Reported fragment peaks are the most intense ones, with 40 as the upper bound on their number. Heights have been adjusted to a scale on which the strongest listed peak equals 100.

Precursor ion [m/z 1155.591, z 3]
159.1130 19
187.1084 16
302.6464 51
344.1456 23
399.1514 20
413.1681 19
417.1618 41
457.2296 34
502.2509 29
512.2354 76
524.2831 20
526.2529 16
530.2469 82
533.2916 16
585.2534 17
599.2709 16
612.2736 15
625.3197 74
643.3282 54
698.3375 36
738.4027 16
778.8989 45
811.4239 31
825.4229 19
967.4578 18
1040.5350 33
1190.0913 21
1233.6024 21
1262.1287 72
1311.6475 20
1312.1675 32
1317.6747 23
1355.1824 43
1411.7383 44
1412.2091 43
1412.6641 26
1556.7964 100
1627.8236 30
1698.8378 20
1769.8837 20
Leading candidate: SVDDLILSVGSGGGGAPAAAAAAPAAGGAAAAEEKKEEK
Reliability: highly likely
Share of listed intensity explained: 75%
Bonds covered: 16 of 38
Source protein: 60S acidic ribosomal protein P1 (LOC100839013, I1I0I0)
Protein positions: 54-92
Organism: Brachypodium distachyon
Measured neutral mass: 3463.751 Da
Residues whose order the peaks leave open: S1-V2, G12-A16, P17-A20, P24-A26, G27-K35, K36-K39
Ion assignments:
159.1130: a2
187.1084: b2
344.1456: internal-DDL
399.1514: b4-H2O
417.1618: b4
457.2296: internal-DDLI
502.2509: a5
512.2354: b5-H2O
530.2469: b5
533.2916: y4
625.3197: b6-H2O
643.3282: b6
738.4027: b7-H2O
778.8989: y16(2+)
825.4229: b8-H2O
1040.5350: y23(2+)
1190.0913: y28(2+)
1233.6024: y29(2+)
1262.1287: y30(2+)
1311.6475: y31(2+)
1317.6747: y13
1355.1824: y32(2+)
1411.7383: y33(2+)
1556.7964: y16
1627.8236: y17
1698.8378: y18
1769.8837: y19

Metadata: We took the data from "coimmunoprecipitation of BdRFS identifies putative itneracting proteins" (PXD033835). The sample was prepared from Brachypodium distachyon. Sample details: material: leaf; health: healthy; extract: co-immunoprecipitation eluate, in-gel trypsin digest. Peptides were generated by digestion with trypsin. For these measurements the instrument was Q Exactive HF and fragmentation was done by HCD.